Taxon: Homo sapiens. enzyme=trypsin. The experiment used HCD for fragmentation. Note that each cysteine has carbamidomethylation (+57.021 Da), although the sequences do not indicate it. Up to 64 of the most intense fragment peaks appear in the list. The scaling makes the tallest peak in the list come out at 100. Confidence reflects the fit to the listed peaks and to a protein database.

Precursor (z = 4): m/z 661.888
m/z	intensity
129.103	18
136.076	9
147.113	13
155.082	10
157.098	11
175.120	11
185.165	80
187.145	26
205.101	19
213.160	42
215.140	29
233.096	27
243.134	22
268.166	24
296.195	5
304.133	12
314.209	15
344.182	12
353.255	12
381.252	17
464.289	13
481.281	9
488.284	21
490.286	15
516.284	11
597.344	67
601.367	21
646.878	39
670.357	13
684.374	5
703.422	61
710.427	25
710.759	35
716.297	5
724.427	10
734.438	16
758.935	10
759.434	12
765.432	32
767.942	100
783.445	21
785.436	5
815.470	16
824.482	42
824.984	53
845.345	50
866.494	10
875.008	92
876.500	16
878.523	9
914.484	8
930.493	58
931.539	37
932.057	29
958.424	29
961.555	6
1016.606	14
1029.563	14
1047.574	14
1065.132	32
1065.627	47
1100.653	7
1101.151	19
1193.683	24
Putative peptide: VLTMAPGLITLEIVPFRVAAYNKK
Estimated probability: 99%
Elemental formula: C124H206N30O31S
Protein: Bifunctional 3'-phosphoadenosine 5'-phosphosulfate synthase 1 (PAPSS1, O43252)
Protein positions: 545-568
Organism: Homo sapiens
Precursor neutral mass: 2643.523 Da
Stretches of unproven order: V1-L2, P15-K23
Ions assigned: 767.94: y13²⁺; 875.01: y15²⁺; 185.17: a2; 597.34: y10²⁺; 703.42: y12²⁺; 824.98: y14²⁺ 13C; 1065.63: y19²⁺ 13C; 824.48: y14²⁺; 213.16: b2; 646.88: y11²⁺; 710.76: y19³⁺ 13C; 1065.13: y19²⁺; 765.43: b8-H2O; 215.14: internal LT; 233.10: internal TM; 187.15: internal LT-CO; 710.43: y19³⁺; 268.17: internal PGL; 1193.68: y10; 243.13: internal LE; 783.45: b8; 205.10: internal TM-CO; 129.10: y1-H2O; 381.25: internal PGLI; 314.21: b3; 1016.61: y18²⁺; 147.11: y1; 670.36: b7; 304.13: internal TMA; 759.43: y13-NH3²⁺; 344.18: internal TLE; 516.28: b5; 758.94: y13-H2O²⁺; 155.08: internal PG; 866.49: y15-NH3²⁺; 136.08: imm Y; 878.52: b9-H2O; 1100.65: y20²⁺; 296.20: b3-H2O